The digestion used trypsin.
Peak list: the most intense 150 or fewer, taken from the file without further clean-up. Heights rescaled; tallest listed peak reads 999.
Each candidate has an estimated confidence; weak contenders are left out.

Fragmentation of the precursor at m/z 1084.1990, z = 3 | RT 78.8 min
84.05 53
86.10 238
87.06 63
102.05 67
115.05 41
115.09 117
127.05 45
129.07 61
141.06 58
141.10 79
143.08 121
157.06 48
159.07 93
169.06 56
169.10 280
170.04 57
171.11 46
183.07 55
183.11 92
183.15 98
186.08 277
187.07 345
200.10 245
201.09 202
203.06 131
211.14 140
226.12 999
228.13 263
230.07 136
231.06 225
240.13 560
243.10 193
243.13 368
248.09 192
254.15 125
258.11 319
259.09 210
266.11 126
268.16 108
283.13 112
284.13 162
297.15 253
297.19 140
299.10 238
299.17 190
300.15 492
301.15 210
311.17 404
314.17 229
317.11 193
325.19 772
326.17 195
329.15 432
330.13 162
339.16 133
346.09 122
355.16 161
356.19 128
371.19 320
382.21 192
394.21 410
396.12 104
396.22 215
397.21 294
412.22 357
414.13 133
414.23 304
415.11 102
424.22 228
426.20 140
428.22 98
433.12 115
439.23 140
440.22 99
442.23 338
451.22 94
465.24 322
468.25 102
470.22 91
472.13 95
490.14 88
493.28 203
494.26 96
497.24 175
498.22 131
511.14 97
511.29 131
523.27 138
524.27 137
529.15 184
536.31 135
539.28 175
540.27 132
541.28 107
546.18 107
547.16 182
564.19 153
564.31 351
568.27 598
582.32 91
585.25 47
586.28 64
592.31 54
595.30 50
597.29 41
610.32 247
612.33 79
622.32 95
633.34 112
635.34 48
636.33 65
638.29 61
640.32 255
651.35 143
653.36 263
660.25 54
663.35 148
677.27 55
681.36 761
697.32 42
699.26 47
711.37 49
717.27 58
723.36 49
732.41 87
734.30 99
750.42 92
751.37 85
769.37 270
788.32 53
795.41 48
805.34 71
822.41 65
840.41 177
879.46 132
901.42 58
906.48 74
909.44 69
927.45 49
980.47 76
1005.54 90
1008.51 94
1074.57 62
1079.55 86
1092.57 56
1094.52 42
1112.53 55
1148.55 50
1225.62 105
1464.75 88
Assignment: AAGELPAAPQVSVEEASANLAELLNAGLGGSDND (0.90)
Modifications: none | Chemical formula: C136H220N38O54 | Precursor error: +3.5 ppm | Neutral mass: 3249.575 Da
Peaks accounted for: 248.09 is y2, 564.19 is y6, 677.27 is y7, 734.30 is y8, 805.34 is y9, 143.08 is b2, 200.10 is b3, 329.15 is b4, 442.23 is b5, 539.28 is b6, 610.32 is b7, 681.36 is b8, 906.48 is b10, 1005.54 is b11, 1092.57 is b12, 230.07 is y2-H2O, 231.06 is y2-NH3, 346.09 is y3-NH3, 433.12 is y4-NH3, 490.14 is y5-NH3, 546.18 is y6-H2O, 547.16 is y6-NH3, 660.25 is y7-NH3, 717.27 is y8-NH3, 788.32 is y9-NH3, 424.22 is b5-H2O, 592.31 is b7-H2O, 663.35 is b8-H2O, 1074.57 is b12-H2O, 115.09 is a2, 301.15 is a4, 414.23 is a5, 511.29 is a6, 582.32 is a7, 653.36 is a8, 228.13 is internal GLG, 240.13 is internal PAA, 243.10 is internal NAG, 258.11 is internal AGE, 297.15 is internal APQ, 299.10 is internal SDN-H2O, 299.17 is internal ANL, 300.15 is internal GEL, 314.17 is internal LAE, 317.11 is internal SDN, 325.19 is internal PQV, 330.13 is internal EEA, 356.19 is internal LNAG, 371.19 is internal AGEL, 396.22 is internal APQV, 397.21 is internal GELP, 412.22 is internal PQVS, 428.22 is internal NLAE, 465.24 is internal PAAPQ, 564.31 is internal PAAPQV, 640.32 is internal PQVSVE, 84.05 is E-H2O immonium, 86.10 is L/I immonium, 87.06 is N immonium, 102.05 is E immonium